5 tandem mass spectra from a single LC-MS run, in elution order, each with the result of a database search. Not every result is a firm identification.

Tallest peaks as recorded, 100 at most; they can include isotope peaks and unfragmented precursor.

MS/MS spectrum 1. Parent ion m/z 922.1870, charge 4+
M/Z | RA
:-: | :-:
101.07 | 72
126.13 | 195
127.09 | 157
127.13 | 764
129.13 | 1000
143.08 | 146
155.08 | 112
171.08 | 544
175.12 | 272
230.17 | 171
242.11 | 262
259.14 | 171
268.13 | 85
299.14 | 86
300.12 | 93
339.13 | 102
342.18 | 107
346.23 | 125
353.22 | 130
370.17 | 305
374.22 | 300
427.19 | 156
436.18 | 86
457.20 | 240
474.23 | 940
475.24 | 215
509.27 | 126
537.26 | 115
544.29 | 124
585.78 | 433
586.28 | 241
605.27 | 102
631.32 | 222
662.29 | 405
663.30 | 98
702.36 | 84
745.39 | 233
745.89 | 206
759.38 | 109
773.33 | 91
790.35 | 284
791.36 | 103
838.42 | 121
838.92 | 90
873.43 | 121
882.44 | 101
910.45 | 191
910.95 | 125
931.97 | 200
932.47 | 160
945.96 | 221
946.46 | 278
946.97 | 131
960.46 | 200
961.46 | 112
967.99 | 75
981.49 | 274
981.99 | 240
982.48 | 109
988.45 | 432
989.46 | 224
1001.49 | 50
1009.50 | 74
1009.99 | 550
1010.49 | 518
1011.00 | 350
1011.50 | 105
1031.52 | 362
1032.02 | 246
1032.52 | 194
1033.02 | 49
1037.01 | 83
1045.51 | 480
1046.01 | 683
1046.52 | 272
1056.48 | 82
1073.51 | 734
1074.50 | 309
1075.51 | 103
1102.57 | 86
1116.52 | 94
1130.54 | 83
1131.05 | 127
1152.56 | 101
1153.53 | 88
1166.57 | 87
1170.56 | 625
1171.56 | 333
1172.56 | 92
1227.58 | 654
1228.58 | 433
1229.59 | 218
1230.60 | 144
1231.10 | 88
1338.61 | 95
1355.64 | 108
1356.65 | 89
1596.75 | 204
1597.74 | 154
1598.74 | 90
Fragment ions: no assignments
Hits: unknown
Observed mass: 3684.719 Da

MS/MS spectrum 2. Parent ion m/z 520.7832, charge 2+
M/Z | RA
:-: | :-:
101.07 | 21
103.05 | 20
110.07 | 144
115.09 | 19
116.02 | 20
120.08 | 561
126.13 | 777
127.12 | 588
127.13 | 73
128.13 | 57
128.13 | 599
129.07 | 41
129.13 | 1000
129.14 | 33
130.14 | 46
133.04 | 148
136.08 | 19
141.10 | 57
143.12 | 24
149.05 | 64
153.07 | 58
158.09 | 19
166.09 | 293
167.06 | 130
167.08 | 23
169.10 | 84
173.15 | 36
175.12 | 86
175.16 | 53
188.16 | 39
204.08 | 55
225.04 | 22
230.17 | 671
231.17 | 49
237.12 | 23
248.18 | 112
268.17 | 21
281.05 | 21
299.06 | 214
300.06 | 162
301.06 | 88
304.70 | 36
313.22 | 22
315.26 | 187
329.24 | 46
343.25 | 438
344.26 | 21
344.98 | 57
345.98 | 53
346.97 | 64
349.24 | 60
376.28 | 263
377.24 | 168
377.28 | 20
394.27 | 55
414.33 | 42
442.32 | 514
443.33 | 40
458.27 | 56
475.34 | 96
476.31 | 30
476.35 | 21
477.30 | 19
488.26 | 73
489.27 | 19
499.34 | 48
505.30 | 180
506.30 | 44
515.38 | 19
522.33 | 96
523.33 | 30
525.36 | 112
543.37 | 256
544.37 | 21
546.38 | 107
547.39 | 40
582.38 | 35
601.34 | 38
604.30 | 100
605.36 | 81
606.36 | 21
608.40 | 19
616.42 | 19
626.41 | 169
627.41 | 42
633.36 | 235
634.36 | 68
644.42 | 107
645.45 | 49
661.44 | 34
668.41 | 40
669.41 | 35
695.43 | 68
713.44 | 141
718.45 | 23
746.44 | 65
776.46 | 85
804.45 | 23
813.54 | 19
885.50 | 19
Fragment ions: 120.08 F immonium | 126.13 reporter ion | 127.12 reporter ion | 127.13 reporter ion | 128.13 reporter ion | 128.13 reporter ion | 129.13 reporter ion | 129.14 reporter ion | 130.14 reporter ion | 133.04 C(cam) immonium | 166.09 y_1+ | 230.17 tag ion | 231.17 tag ion 13C | 237.12 y_2+ | 315.26 a_1+ | 343.25 b_1+ | 344.26 b_1+ 13C | 414.33 a_2+ | 442.32 b_2+ | 443.33 b_2+ 13C | 515.38 a_3+ | 525.36 b_3-H2O+ | 543.37 b_3+ | 544.37 b_3+ 13C | 616.42 a_4+ | 626.41 b_4-H2O+ | 627.41 b_4-H2O+ 13C | 644.42 b_4+ | 776.46 a_5+ | 804.45 b_5+
Hits:
- (+229.16)-IVTTC(+57.02)AF 95%
Precursor mass error: -5.4 ppm
Backbone bonds with an ion: 6 of 6
Protein: Uncharacterized protein LOC569993 (zgc:162944, B0UYN4)
Observed mass: 1039.552 Da

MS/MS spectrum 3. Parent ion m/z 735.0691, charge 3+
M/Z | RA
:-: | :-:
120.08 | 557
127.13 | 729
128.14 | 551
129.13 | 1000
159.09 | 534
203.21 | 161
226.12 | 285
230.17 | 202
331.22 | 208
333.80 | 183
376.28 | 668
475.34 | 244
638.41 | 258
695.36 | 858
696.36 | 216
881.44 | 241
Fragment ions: 120.08 F immonium | 127.13 reporter ion | 128.14 reporter ion | 129.13 reporter ion | 159.09 W immonium | 226.12 internal-PQ | 230.17 tag ion | 331.22 b_1+ | 376.28 y_1+ | 475.34 y_2+ | 638.41 y_3+ | 695.36 b_4+ | 696.36 b_4+ 13C | 881.44 b_5+
Hits:
- (+229.16)-TYSNWPTFPQLYVK(+229.16) as its M+1 isotope 90%
Backbone bonds with an ion: 6 of 13
Protein: Glutaredoxin 3 (glrx3, Q5XJ54)
Observed mass: 2202.185 Da (M+1 peak)

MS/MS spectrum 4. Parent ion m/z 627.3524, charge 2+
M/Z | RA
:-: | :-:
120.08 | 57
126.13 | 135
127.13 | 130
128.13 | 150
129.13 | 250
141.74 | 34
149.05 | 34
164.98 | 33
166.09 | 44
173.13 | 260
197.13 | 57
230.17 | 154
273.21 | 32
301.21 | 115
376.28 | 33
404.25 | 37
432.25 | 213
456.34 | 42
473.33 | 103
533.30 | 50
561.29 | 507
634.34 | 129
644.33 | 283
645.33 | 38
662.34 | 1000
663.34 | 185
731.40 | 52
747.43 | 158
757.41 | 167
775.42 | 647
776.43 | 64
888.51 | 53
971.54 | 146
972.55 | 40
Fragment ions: 120.08 F immonium | 126.13 reporter ion | 127.13 reporter ion | 128.13 reporter ion | 129.13 reporter ion | 166.09 y_1+ | 230.17 tag ion | 273.21 a_1+ | 301.21 b_1+ | 404.25 a_2+ | 432.25 b_2+ | 533.30 a_3+ | 561.29 b_3+ | 634.34 a_4+ | 644.33 b_4-H2O+ | 645.33 b_4-H2O+ 13C | 662.34 b_4+ | 663.34 b_4+ 13C | 747.43 a_5+ | 757.41 b_5-H2O+ | 775.42 b_5+ | 776.43 b_5+ 13C | 888.51 b_6+ | 971.54 b_7-H2O+ | 972.55 b_7-H2O+ 13C
Hits:
- (+229.16)-AMETLITVF 99%
Precursor mass error: -3.0 ppm
Backbone bonds with an ion: 7 of 8
Protein: Protein S100 (s100a10b, Q7ZVA4)
Observed mass: 1252.690 Da

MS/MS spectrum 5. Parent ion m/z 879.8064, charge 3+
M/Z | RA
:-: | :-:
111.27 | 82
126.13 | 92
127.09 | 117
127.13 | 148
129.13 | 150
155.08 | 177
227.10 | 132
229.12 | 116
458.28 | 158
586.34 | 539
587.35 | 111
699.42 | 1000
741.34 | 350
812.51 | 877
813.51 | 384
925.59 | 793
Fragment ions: 126.13 reporter ion | 127.09 internal-PG-CO | 127.13 reporter ion | 129.13 reporter ion | 155.08 internal-PG | 227.10 internal-PE | 229.12 y_2-H2O+ | 458.28 b_2+ | 586.34 b_3+ | 587.35 b_3+ 13C | 699.42 b_4+ | 741.34 y_8+ | 812.51 b_5+ | 813.51 b_5+ 13C | 925.59 b_6+
Hits:
- (+229.16)-LDQILLNGNNITMLIPGGEGPEV as its M+1 isotope 80%
- another sequence or form 20%
Observed mass: 2636.397 Da (M+1 peak)

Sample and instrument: Derived from Danio rerio. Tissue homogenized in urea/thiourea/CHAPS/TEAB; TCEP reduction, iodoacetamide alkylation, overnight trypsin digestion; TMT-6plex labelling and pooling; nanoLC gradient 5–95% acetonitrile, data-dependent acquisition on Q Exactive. Conditions of this sample: material: testis; time: 21 days exposure. The sample was digested using trypsin. The experiment used Q Exactive as its mass spectrometer.